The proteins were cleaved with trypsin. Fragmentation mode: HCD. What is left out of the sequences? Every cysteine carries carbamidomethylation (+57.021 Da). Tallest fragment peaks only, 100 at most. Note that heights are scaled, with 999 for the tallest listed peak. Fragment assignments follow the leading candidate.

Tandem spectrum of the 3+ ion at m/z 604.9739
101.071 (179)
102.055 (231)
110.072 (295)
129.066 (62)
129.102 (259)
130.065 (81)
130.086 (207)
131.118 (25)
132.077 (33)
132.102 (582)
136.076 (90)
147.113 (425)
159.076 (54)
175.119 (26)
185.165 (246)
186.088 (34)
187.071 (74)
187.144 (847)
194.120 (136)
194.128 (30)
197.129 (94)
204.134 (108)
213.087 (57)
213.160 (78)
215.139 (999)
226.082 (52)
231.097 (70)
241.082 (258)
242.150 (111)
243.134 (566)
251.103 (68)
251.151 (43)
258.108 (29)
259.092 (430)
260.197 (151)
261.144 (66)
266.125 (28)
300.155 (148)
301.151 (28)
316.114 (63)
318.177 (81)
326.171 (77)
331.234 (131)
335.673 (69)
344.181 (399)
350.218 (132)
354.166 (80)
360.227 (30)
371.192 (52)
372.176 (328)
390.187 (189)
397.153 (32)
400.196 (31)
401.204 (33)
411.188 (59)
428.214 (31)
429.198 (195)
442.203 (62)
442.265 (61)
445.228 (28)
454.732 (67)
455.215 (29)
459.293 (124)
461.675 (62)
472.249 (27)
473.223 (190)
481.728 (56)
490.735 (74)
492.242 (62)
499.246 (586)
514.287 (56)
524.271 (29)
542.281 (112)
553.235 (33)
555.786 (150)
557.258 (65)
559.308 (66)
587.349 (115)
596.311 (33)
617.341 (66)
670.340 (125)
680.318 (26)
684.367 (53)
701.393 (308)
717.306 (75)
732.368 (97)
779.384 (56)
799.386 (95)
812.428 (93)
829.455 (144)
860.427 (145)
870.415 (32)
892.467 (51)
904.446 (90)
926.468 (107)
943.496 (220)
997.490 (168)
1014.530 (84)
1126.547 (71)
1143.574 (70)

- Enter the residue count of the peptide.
  16 residues.

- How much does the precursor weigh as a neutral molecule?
  Take the m/z, subtract 1.00728, multiply what remains by 3, and you get 1811.900 Da.

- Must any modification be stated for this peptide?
  The answer is no.

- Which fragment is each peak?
  147.113 y_1, 260.197 y_2, 331.234 y_3, 459.293 y_4, 587.349 y_5, 701.393 y_6, 829.455 y_7, 943.496 y_8, 472.249 y_8^2, 1014.530 y_9, 1143.574 y_10, 243.134 b_2, 300.155 b_3, 429.198 b_4, 542.281 b_5, 670.340 b_6, 799.386 b_7, 870.415 b_8, 129.102 y_1-18, 130.086 y_1-17, 442.265 y_4-17, 684.367 y_6-17, 812.428 y_7-17, 926.468 y_8-17, 1126.547 y_10-17, 411.188 b_4-18, 524.271 b_5-18, 215.139 a_2, 401.204 a_4, 514.287 a_5, 316.114 int. EGE, 371.192 int. ELQ, 428.214 int. GELQ, 442.203 int. NQQA, 101.071 immonium Q, 102.055 immonium E

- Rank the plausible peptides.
  LEGELQEANQNQQALK
Assignment confidence: secure, 99%

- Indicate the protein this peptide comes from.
  V-type proton ATPase 116 kDa subunit a 4 (ATP6V0A4, Q9HBG4), residues 103 to 118.

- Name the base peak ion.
  That peak, m/z 215.139, is a_2: the first 2 residues (LE), charge 1+, minus CO.